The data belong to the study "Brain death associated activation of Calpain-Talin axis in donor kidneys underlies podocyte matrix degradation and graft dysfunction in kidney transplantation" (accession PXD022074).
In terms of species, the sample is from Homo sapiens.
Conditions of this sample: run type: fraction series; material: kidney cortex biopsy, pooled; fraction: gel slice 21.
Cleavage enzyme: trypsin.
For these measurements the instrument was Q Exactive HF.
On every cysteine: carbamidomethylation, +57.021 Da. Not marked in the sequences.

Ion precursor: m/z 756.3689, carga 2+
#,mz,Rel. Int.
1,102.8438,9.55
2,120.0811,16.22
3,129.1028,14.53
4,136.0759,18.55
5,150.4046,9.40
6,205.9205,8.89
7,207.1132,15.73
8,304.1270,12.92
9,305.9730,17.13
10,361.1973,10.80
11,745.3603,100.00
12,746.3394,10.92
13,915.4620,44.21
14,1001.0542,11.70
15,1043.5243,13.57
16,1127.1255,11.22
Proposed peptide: YASFQGIPSAEWR - 90%
PTMs: none | Elemental formula: C70H98N18O20 | Calculated mass: 1510.7205 Da | Mass error: +1.8 ppm | Source protein: LHFPL tetraspan subfamily member 6 protein (LHFPL6, Q9Y693) | Residues: 71-83 | Protein's organism: Homo sapiens | Measured neutral mass: 1510.723 Da | Order not shown by the fragments: Y1-F4, G6-I7, P8-E11, W12-R13
Assignments:
F immonium: 120.0811
Y immonium: 136.0759
a2: 207.1132
b3-H2O: 304.1270
y2: 361.1973
y6: 745.3603
y8: 915.4620
y9: 1043.5243